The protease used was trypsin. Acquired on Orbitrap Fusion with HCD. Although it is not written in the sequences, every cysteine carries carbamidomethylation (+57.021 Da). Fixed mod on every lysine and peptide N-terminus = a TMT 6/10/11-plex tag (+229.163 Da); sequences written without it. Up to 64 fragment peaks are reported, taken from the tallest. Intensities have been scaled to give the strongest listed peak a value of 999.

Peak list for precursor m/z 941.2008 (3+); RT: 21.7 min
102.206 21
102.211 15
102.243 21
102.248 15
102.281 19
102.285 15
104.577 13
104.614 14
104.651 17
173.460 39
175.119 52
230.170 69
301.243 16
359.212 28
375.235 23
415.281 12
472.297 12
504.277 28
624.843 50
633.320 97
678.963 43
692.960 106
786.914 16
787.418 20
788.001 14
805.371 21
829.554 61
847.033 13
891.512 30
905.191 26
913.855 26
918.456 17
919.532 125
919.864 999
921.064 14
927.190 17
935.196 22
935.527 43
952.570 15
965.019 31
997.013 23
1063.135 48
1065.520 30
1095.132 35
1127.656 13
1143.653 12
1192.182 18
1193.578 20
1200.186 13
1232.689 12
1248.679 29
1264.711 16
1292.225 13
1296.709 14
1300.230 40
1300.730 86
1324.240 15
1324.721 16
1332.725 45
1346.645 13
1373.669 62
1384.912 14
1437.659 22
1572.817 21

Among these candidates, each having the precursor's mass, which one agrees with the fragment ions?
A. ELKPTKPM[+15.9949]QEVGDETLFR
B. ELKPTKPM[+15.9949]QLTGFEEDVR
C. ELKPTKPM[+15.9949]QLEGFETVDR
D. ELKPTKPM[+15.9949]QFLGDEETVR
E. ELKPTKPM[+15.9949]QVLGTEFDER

D
Matched ions (b and y): 13 for A, 12 for B, 12 for C, 19 for D and 12 for E.

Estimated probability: 99%
Fragment matches: 175.119 -> y1; 375.235 -> y3; 504.277 -> y4; 633.320 -> y5; 805.371 -> y7; 918.456 -> y8; 1065.520 -> y9; 1193.578 -> y10; 1437.659 -> y12; 997.013 -> y15(2+); 359.212 -> b1; 472.297 -> b2; 829.554 -> b3; 415.281 -> b3(2+); 1384.912 -> b6; 692.960 -> b6(2+); 952.570 -> b10(2+); 1095.132 -> b13(2+); 1324.240 -> b17(2+); 1373.669 -> y12-CH4SO; 965.019 -> y15-CH4SO(2+); 919.864 -> p-CH4SO(3+); 935.196 -> p-H2O(3+); 935.527 -> p-NH3(3+); 230.170 -> tag ion